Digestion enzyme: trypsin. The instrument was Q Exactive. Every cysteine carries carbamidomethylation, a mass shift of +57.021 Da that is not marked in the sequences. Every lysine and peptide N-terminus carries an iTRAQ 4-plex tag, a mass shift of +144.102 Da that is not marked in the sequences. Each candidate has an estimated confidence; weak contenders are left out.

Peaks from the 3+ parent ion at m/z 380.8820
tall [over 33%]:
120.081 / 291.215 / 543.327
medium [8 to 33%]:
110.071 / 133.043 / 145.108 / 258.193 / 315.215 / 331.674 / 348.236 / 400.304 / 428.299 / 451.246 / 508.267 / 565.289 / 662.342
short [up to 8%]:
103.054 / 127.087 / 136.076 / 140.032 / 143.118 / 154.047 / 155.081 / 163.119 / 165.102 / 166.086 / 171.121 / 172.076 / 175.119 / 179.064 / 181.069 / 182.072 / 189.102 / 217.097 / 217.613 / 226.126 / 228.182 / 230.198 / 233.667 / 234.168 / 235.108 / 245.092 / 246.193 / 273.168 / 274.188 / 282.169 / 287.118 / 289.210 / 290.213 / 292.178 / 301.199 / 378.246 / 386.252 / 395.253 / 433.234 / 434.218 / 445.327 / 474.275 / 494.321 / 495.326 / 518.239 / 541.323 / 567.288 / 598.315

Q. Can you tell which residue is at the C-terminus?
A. K, that is, lysine.

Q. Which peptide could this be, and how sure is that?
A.
1) IGLDFCK | 95%

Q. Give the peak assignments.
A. y1 291.215; y2 451.246; y2++ 226.126; y3 598.315; b1 258.193; b2 315.215; b3 428.299; b4 543.327; y1-NH3 274.188; y2-H2O 433.234; y2-NH3 434.218; y2-NH3++ 217.613; a1 230.198; a3 400.304; immonium F 120.081; immonium C(cam) 133.043; tag ion 145.108

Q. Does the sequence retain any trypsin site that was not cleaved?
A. No missed sites.

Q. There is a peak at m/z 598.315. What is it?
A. At m/z 598.315 the ion is y3, which denotes the last 3 residues (FCK), charge 1+.